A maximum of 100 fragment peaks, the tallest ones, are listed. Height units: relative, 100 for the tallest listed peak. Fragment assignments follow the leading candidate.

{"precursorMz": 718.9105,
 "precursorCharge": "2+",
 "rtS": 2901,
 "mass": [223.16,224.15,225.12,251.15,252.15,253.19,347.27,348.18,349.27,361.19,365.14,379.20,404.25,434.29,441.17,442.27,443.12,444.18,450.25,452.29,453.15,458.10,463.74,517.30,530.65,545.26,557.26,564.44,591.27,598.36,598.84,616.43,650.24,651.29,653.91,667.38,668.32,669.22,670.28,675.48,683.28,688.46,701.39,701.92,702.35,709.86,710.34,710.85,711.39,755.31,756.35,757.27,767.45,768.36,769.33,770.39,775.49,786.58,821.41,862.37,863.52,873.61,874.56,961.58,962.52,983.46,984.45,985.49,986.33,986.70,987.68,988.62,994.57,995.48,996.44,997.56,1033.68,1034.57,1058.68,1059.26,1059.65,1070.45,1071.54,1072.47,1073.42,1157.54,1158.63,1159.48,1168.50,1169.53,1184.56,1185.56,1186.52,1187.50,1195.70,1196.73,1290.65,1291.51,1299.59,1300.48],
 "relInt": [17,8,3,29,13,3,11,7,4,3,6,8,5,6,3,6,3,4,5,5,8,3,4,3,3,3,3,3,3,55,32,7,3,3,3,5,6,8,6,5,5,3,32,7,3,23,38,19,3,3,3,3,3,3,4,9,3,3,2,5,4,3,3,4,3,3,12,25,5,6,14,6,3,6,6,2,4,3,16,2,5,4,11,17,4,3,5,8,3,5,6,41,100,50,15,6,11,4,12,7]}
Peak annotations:
mz,ion
404.25,y(4)
616.43,y(6)
786.58,y(8)
873.61,y(9)
987.68,y(10)
1058.68,y(11)
1195.70,y(12)
598.36,y(12)++
379.20,b(3)
450.25,b(4)
564.44,b(5)
651.29,b(6)
821.41,b(8)
1033.68,b(10)
1290.65,b(13)
361.19,b(3)-H2O
710.34,precursor-H2O++
988.62,y(10) M+1
1034.57,b(10) M+1
1196.73,y(12) M+1
1291.51,b(13) M+1
Call: LQHANSAVVLSAVK
Certainty: 99%
Modifications: none
Precursor mass error: -5.7 ppm
Share of listed intensity explained: 23%
Bonds covered: 8 of 13
Protein's organism: Prymnesium parvum
Observed mass: 1435.806 Da
Order taken from the database: L1-Q2, A7-V8, V9-L10, S11-V13

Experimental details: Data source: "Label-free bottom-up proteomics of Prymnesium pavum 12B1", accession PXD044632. The sample was taken from Prymnesium parvum. Recorded for this sample: strain: 12B1; material: lyophilized cell pellet; extract: tryptic peptides (urea/SDS lysate). Protease used: trypsin. Measured on Orbitrap Fusion (CID). Fragment m/z values are accurate only to about 0.5.